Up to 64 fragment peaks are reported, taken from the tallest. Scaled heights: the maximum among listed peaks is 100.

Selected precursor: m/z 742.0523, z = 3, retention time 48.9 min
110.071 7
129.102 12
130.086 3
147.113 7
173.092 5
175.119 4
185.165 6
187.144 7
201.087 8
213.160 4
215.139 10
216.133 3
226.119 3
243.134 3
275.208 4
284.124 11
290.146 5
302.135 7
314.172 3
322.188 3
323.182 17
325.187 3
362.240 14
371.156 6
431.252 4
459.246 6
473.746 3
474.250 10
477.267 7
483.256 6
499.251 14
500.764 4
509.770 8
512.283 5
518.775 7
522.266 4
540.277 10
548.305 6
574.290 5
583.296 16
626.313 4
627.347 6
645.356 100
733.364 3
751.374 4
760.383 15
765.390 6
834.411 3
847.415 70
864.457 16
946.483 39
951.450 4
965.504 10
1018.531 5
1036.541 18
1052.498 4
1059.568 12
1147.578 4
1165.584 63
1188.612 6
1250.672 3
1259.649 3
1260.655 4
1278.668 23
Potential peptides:
1) LTTSHPQVTAELVSDPADSKK (99%)
Calculated monoisotopic mass: 2223.1383 Da | Bonds covered: 16 of 20 | Neutral mass: 2223.135 Da | Order not fixed by the main ion series: L1-T2, T3-H5, P6-Q7
What each peak is:
H immonium: 110.071
y1-H2O: 129.102
y1-NH3: 130.086
y1: 147.113
int TA: 173.092
int LV-CO: 185.165
a2: 187.144
int AE: 201.087
int LV: 213.160
b2: 215.139
int SK: 216.133
int PQ: 226.119
int EL: 243.134
y2: 275.208
int DPA: 284.124
int TAE: 302.135
int AEL: 314.172
y6 2+: 323.182
int PQV: 325.187
y3: 362.240
int SDPA: 371.156
y9 2+: 473.746
b9-H2O 2+: 474.250
y4: 477.267
b9 2+: 483.256
int PADSK: 499.251
b10-H2O 2+: 509.770
a5: 512.283
b10 2+: 518.775
b5-H2O: 522.266
b5: 540.277
y5: 548.305
b11-H2O 2+: 574.290
b11 2+: 583.296
int PQVTAE: 626.313
y6-H2O: 627.347
y6: 645.356
y7: 760.383
b7: 765.390
y8: 847.415
b8: 864.457
y9: 946.483
b9: 965.504
b10-H2O: 1018.531
b10: 1036.541
y10: 1059.568
b11-H2O: 1147.578
b11: 1165.584
y11: 1188.612
a12: 1250.672
y12: 1259.649
b12-H2O: 1260.655
b12: 1278.668

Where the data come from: Enzyme: trypsin. Spectra were recorded on Orbitrap Exploris 480 using HCD fragmentation.